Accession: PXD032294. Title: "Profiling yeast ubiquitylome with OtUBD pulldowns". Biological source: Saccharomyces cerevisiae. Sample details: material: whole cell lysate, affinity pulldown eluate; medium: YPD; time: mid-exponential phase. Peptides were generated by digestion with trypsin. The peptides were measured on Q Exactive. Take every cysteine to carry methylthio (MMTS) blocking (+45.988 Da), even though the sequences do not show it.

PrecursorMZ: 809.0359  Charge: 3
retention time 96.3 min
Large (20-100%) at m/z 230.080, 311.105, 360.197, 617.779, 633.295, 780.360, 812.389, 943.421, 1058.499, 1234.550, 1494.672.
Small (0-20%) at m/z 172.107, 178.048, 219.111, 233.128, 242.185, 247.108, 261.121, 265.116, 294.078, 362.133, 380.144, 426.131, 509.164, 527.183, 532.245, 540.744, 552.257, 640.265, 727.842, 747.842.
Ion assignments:
360.197 y4+
532.245 y6+
633.295 y7+
780.360 y8+
943.421 y9+
540.744 y10++
1234.550 y12+
617.779 y12++
1494.672 y14+
747.842 y14++
311.105 b2+
426.131 b3+
527.183 b4+
247.108 b2-CH4SO+
362.133 b3-CH4SO+
509.164 b4-H2O+
233.128 int PY-CO
242.185 int LK
261.121 int PY
265.116 int TY
380.144 int DTY
552.257 int PYPGH
Best hit: YM[Oxidation]DTYLKPYPGHYFTGDGAGR
Assignment confidence: 0.99
Modified residues: oxidation on M2
Chemical formula: C111H153N27O33S
Mass error: +0.6 ppm
Share of listed intensity explained: 75%
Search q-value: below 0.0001
Order taken from the database: Y1-M2, Y5-K7, P8-Y9, P10-G11, G16-D17, G18-R21